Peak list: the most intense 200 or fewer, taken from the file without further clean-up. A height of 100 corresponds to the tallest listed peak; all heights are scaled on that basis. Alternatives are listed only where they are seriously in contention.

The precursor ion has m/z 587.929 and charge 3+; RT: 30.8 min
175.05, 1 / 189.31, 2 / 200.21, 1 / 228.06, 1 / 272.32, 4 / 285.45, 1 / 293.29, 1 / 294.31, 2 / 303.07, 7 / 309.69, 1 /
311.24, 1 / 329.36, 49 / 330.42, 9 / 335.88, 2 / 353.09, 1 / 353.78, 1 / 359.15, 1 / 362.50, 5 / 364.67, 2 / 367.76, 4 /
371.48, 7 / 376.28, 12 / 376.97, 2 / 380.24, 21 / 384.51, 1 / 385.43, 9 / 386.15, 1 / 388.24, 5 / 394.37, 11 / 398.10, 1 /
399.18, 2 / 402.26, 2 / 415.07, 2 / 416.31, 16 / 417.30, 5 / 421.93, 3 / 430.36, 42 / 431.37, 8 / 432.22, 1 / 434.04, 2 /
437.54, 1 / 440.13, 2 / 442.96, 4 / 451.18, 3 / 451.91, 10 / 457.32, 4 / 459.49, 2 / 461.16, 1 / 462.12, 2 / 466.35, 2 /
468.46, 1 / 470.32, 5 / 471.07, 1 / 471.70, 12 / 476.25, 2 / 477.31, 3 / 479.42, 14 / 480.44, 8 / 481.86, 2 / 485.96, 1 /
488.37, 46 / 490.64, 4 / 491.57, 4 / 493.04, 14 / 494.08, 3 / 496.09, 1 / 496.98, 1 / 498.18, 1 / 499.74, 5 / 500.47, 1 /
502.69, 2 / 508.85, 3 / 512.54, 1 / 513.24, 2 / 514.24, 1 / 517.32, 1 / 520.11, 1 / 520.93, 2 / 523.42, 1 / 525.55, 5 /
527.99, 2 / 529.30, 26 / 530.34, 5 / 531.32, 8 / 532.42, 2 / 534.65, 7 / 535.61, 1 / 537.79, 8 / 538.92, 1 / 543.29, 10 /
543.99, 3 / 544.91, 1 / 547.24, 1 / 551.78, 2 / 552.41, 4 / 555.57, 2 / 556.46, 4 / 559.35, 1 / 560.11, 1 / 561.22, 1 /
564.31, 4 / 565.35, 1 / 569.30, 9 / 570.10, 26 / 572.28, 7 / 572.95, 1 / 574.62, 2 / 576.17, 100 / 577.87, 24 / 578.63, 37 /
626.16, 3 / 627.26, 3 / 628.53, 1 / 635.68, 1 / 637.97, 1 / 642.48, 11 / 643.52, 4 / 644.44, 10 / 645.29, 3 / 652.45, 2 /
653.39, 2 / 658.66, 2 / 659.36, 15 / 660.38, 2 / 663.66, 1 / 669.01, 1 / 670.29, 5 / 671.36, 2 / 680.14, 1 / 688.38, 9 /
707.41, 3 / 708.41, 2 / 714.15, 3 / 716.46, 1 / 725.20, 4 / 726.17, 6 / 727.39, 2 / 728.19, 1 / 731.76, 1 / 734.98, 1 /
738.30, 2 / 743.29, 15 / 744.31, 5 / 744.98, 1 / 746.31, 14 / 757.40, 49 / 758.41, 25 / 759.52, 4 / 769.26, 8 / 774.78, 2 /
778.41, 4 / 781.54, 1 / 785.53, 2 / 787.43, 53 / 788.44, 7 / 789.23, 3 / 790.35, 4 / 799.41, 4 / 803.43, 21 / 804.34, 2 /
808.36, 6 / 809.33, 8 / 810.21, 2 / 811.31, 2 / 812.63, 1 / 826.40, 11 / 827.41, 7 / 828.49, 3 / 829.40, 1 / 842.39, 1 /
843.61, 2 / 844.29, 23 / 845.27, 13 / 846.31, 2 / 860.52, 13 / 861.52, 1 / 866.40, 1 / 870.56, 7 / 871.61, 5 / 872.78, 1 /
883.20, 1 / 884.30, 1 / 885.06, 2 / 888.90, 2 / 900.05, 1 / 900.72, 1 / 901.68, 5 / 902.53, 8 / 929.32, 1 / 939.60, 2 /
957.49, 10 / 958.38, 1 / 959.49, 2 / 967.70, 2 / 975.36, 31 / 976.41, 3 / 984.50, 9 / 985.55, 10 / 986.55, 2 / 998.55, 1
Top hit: STFHTNVN[+0.9840]GGSSDYFK
Reliability: 98%
Mods: deamidation on N8
Formula: C77H108N20O28
Matched intensity: 22%
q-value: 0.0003
Measured neutral mass: 1760.765 Da
Order not shown by the fragments: S1-N6, Y14-K16
Fragment assignments: 787.43 (b7+ or y14++), 488.37 (y9++), 975.36 (y9+), 803.43 (y7+), 659.36 (y5+), 479.42 (y9-H2O++), 746.31 (y6+), 860.52 (y8+), 394.37 (b7++), 644.44 (b13-H2O++), 543.29 (b11-H2O++), 451.91 (b8++), 688.38 (b6+), 902.53 (b8+), 572.28 (y4+), 457.32 (y3+), 976.41 (y9+ M+1), 959.49 (b9+), 660.38 (y5+ M+1), 804.34 (y7+ M+1), 861.52 (y8+ M+1)

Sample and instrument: Taxon: Verticillium longisporum. Sample details: strain: Vl43; material: culture supernatant (exoproteome); medium: simulated xylem medium; time: 4 days in test medium after 4 days pre-culture. Proteolytic enzyme: trypsin. Note that the data were acquired on LTQ Orbitrap Velos with CID fragmentation. Low-resolution MS/MS; allow 0.5 m/z on fragment masses.